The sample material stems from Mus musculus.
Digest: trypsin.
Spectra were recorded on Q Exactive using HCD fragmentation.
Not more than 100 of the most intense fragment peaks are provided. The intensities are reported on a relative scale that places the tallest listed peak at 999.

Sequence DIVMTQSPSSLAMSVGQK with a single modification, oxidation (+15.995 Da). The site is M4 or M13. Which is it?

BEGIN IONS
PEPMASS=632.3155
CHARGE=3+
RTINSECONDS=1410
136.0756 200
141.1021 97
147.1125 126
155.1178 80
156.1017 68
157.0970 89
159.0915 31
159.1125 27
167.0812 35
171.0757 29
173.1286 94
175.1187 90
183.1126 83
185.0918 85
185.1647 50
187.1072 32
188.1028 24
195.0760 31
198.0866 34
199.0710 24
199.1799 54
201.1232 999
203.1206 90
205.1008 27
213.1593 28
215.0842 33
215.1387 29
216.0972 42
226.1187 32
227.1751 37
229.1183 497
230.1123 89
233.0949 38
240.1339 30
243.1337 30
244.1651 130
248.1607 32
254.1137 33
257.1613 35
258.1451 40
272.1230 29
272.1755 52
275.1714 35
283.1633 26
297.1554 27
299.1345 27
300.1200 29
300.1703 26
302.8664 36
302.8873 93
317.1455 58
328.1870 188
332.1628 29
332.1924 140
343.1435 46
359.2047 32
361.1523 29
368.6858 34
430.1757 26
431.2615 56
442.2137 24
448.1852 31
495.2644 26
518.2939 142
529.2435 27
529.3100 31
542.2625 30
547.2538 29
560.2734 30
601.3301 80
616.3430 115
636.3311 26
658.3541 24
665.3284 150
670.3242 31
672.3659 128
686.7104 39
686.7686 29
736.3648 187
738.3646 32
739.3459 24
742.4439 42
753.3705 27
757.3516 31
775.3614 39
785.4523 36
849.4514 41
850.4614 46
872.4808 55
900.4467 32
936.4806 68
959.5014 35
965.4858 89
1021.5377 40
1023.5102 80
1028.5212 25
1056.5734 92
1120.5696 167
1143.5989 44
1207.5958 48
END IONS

The modification must be on M13, not on M4, to fit y6 at 665.3284, y7 at 736.3648 and y11 at 1120.5696. Site: M13. Peptide: DIVMTQSPSSLAM(+15.99)SVGQK.

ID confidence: very strong, 99%
Interpreted peaks: y1 = 147.1125, int. VG = 157.0970, int. SV-CO = 159.1125, int. SP-H2O = 167.0812, int. SP = 185.0918, int. IV-CO = 185.1647, int. SV = 187.1072, int. QS-CO = 188.1028, int. QS-H2O = 198.0866, a2 = 201.1232, int. MT-CO = 205.1008, int. IV = 213.1593, int. MT-H2O = 215.0842, int. QS = 216.0972, b2 = 229.1183, int. TQ = 230.1123, int. MT = 233.0949, int. SPS-H2O = 254.1137, y2-H2O = 257.1613, y2-NH3 = 258.1451, int. SPS = 272.1230, y2 = 275.1714, int. TQS-H2O = 299.1345, int. TQS = 317.1455, b3 = 328.1870, int. VMT = 332.1628, y3 = 332.1924, int. MTQ-H2O = 343.1435, int. MTQ = 361.1523, y7^2+ = 368.6858, y4 = 431.2615, int. MTQS = 448.1852, y5 = 518.2939, b5-H2O = 542.2625, b5 = 560.2734, y6-CH4SO = 601.3301, y6 = 665.3284, b6-H2O = 670.3242, y7-CH4SO = 672.3659, y7 = 736.3648, b7-H2O = 757.3516, b7 = 775.3614, y8-CH4SO = 785.4523, y8 = 849.4514, y9-CH4SO = 872.4808, y9 = 936.4806, y10 = 1023.5102, y11-CH4SO = 1056.5734, y11 = 1120.5696, y12-CH4SO = 1143.5989, y12 = 1207.5958